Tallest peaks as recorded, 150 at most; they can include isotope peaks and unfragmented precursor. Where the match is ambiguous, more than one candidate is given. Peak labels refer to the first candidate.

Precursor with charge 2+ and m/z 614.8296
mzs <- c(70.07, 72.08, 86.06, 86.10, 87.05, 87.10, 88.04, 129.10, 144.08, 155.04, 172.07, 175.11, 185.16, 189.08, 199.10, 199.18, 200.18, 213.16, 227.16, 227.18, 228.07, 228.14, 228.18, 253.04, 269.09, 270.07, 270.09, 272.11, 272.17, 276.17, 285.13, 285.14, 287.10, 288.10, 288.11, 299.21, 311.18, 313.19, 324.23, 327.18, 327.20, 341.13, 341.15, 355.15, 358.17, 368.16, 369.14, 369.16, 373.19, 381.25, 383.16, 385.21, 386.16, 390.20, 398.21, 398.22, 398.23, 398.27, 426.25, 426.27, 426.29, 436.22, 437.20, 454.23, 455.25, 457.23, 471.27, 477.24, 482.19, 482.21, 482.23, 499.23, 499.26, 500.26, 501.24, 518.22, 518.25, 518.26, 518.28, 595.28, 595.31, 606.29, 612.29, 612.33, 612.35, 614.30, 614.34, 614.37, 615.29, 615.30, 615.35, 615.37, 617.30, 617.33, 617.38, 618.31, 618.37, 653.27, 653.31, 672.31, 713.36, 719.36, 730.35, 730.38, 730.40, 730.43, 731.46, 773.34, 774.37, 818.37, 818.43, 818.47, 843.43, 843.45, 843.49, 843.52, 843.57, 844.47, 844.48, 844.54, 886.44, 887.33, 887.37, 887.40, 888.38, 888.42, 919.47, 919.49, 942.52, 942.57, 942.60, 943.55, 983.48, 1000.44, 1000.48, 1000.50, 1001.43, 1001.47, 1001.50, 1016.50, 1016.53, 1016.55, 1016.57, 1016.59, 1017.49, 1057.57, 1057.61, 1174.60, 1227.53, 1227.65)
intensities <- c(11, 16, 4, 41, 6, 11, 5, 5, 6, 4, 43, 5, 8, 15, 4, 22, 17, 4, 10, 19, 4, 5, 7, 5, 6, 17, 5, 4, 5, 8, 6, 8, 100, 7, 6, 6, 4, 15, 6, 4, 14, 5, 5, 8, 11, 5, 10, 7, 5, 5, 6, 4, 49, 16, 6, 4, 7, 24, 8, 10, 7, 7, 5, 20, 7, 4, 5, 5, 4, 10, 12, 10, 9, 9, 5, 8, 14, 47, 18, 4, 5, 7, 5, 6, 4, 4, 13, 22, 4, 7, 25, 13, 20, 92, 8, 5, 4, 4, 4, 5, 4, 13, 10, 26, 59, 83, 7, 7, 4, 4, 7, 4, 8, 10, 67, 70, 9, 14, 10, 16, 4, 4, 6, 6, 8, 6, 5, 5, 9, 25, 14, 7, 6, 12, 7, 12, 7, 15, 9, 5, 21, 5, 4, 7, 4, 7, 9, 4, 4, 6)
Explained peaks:
| m/z | ion |
|---|---|
| 175.11 | y1 |
| 276.17 | y2 |
| 390.20 | y3 |
| 518.26 | y4 |
| 617.33 | y5 |
| 730.43 | y6 |
| 843.49 | y7 |
| 942.57 | y8 |
| 1057.61 | y9 |
| 172.07 | b2 |
| 287.10 | b3 |
| 386.16 | b4 |
| 499.26 | b5 |
| 612.33 | b6 |
| 373.19 | y3-NH3 |
| 500.26 | y4-H2O |
| 501.24 | y4-NH3 |
| 155.04 | b2-NH3 |
| 269.09 | b3-H2O |
| 270.07 | b3-NH3 |
| 368.16 | b4-H2O |
| 369.14 | b4-NH3 |
| 482.23 | b5-NH3 |
| 595.31 | b6-NH3 |
| 87.05 | a1 |
| 144.08 | a2 |
| 358.17 | a4 |
| 199.18 | internal LL-CO |
| 227.18 | internal LL |
| 385.21 | internal GDVL |
| 72.08 | imm V |
| 86.10 | imm L/I |
| 88.04 | imm D |
| 228.18 | internal LL M+1 |
| 288.10 | b3 M+1 |
Call: NGDVLLVQNTR, high, 99%
Monoisotopic mass: 1227.6571 Da | Precursor error: -10.2 ppm | Share of listed intensity explained: 43% | Protein match: Phosphoglycerate kinase (pgk, B2G616) | Species: Limosilactobacillus reuteri | Residues whose order the peaks leave open: N1-G2

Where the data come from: Sample conditions: organism: Lactobacillus reuteri; strain: ATCC 23272; material: cell pellet; time: 60 h growth; medium: MRS broth, anaerobic. Proteins were digested with trypsin. Note that the instrument was TripleTOF 5600.